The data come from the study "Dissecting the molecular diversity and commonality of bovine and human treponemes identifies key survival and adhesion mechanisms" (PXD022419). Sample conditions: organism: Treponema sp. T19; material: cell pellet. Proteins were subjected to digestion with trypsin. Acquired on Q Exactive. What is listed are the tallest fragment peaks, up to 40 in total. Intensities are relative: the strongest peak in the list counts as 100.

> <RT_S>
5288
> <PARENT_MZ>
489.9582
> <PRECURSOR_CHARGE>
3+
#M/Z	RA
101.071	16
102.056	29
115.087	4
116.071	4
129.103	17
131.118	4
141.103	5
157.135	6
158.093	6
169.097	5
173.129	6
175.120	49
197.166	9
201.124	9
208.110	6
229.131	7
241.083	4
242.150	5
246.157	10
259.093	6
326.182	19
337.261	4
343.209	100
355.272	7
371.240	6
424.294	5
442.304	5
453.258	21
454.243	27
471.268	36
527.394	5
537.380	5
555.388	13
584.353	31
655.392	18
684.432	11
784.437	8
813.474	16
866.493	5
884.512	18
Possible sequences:
- KLLSLEEALQPAR, 99%
Modified residues: none
Formula: C65H114N18O20
Theoretical neutral mass: 1466.8457 Da
Error: +4.8 ppm
Share of listed intensity explained: 90%
Bond coverage: 10 of 12
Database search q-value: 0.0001
Protein: Deacetylase PdaC domain-containing protein (HMPREF9195_01184, A0AA87NS56)
Residues: 134-146
Measured neutral mass: 1466.853 Da
Peaks accounted for: immonium Q 101.071; immonium E 102.056; PA-CO internal 141.103; y1-NH3 158.093; PA internal 169.097; LS-CO internal 173.129; y1 175.120; LS internal 201.124; y2-NH3 229.131; EE-H2O internal 241.083; LQ internal 242.150; y2 246.157; EE internal 259.093; y3-NH3 326.182; b3-H2O 337.261; y3 343.209; b3 355.272; b4-H2O 424.294; b4 442.304; y4-H2O 453.258; y4-NH3 454.243; y4 471.268; a5 527.394; b5-H2O 537.380; b5 555.388; y5 584.353; y6 655.392; b6 684.432; y7 784.437; b7 813.474; b8-H2O 866.493; b8 884.512